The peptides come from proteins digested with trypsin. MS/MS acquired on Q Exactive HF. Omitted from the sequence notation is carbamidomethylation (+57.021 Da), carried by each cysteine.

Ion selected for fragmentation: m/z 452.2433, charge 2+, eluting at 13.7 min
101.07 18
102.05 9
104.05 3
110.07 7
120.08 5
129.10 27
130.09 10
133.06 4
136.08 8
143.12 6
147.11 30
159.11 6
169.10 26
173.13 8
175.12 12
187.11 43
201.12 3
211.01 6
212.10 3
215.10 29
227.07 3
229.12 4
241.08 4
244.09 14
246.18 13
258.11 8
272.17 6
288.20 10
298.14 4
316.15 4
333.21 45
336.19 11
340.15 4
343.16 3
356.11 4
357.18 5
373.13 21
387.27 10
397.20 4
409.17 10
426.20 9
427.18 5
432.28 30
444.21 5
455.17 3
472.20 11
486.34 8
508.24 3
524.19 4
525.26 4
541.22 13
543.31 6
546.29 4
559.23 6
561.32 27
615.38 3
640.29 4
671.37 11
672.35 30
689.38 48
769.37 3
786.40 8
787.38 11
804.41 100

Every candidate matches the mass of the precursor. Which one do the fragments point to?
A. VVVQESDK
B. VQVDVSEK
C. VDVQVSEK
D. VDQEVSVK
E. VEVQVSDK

VDQEVSVK (D). Matched b and y ion counts: 2 for A, 2 for B, 4 for C, 10 for D and 3 for E.

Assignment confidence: 0.99
Peak annotations: [(101.07, "imm(Q)"), (102.05, "imm(E)"), (129.10, "y(1)-H2O"), (130.09, "y(1)-NH3"), (147.11, "y(1)"), (187.11, "a(2)"), (201.12, "internal EV-CO"), (215.10, "b(2)"), (229.12, "internal EV"), (244.09, "internal DQ"), (246.18, "y(2)"), (258.11, "internal QE"), (298.14, "internal EVS-H2O"), (316.15, "internal EVS"), (333.21, "y(3)"), (336.19, "y(6)-H2O^2"), (343.16, "b(3)"), (357.18, "internal QEV"), (373.13, "internal DQE"), (432.28, "y(4)"), (444.21, "a(4)"), (455.17, "b(4)-NH3"), (472.20, "b(4)"), (543.31, "y(5)-H2O"), (561.32, "y(5)"), (640.29, "b(6)-H2O"), (671.37, "y(6)-H2O"), (672.35, "y(6)-NH3"), (689.38, "y(6)"), (786.40, "y(7)-H2O"), (787.38, "y(7)-NH3"), (804.41, "y(7)")]